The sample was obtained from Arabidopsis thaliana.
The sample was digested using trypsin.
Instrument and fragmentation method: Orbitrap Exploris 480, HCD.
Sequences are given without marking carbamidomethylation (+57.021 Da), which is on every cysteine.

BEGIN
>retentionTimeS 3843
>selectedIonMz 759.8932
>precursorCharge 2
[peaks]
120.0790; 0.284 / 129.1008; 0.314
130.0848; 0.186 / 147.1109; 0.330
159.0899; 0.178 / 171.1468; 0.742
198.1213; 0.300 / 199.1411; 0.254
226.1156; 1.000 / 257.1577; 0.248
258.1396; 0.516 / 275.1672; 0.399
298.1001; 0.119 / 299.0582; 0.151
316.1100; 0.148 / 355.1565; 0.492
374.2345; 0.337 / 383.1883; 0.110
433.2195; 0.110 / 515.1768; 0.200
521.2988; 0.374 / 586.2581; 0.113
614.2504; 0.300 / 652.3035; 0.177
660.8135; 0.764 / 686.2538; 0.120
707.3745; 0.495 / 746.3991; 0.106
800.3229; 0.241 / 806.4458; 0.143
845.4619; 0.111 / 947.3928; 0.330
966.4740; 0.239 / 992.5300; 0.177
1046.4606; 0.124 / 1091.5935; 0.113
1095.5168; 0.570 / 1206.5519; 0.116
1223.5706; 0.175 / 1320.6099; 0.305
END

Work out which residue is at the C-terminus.
That is lysine (K).

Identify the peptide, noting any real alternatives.
* VVPQECVWFVQK | secure

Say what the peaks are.
- 226.1156: int(PQ)
- 660.8135: y10 2+
- 171.1468: a2
- 1095.5168: y8
- 258.1396: y2-NH3
- 707.3745: y5
- 355.1565: int(PQE)
- 275.1672: y2
- 521.2988: y4
- 374.2345: y3
- 147.1109: y1
- 129.1008: y1-H2O
- 1320.6099: y10
- 198.1213: int(PQ-CO)
- 614.2504: int(PQECV)
- 120.0790: immonium F
- 199.1411: b2
- 257.1577: y2-H2O
- 800.3229: int(PQECVW)
- 966.4740: y7
- 130.0848: y1-NH3
- 159.0899: immonium W
- 652.3035: y10-NH3 2+
- 1223.5706: y9
- 806.4458: y6
- 1206.5519: y9-NH3
- 433.2195: int(VWF)
Likely co-fragmented peptide: EADIVFVSVNTPTK (2+, m/z 760.40): b3 316.1100, y7 746.3991, y8 845.4619, y9 992.5300, y10 1091.5935